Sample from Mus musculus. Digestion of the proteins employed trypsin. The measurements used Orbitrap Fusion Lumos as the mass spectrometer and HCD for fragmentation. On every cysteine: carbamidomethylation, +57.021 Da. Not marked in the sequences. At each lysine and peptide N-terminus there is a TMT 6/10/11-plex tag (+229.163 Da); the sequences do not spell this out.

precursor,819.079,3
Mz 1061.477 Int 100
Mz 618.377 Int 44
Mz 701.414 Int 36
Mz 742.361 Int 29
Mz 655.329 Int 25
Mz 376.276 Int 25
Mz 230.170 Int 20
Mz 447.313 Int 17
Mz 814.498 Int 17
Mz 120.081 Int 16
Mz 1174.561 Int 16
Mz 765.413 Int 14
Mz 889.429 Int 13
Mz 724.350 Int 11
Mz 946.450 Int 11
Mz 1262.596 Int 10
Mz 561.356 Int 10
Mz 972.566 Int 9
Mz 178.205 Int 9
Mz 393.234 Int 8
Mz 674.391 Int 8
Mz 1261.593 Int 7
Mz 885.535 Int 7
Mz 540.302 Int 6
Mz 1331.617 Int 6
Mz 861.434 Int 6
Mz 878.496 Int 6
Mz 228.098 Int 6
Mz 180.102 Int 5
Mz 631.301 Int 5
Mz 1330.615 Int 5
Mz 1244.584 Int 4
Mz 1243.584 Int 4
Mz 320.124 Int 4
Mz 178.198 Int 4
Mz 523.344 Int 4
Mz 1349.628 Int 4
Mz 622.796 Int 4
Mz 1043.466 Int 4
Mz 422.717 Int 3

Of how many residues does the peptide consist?
Residues: 19.

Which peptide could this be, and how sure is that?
{"YFDSFGDLSSASAIM[+15.9949]GNAK": "99%"}

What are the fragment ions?
1061.477: b7; 618.377: y4; 701.414: y5-CH4SO; 742.361: b4; 655.329: b3; 376.276: y1; 230.170: whole tag; 447.313: y2; 814.498: y6-CH4SO; 120.081: immonium F; 1174.561: b8; 765.413: y5; 889.429: b5; 724.350: b4-H2O; 946.450: b6; 1262.596: b9 13C; 561.356: y3; 972.566: y8-CH4SO; 393.234: b1; 1261.593: b9; 885.535: y7-CH4SO; 540.302: b2; 1331.617: b10-H2O 13C; 861.434: a5; 878.496: y6; 1330.615: b10-H2O; 1244.584: b9-H2O 13C; 1243.584: b9-H2O; 320.124: internal-FGD; 1043.466: b7-H2O

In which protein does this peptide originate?
Hemoglobin subunit beta-1 (Hbb-b1, P02088), residues 42 to 60 (shared; other genes: 3).

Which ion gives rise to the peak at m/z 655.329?
m/z 655.329 is assigned as b3, that is, the first 3 residues (YFD), charge 1+.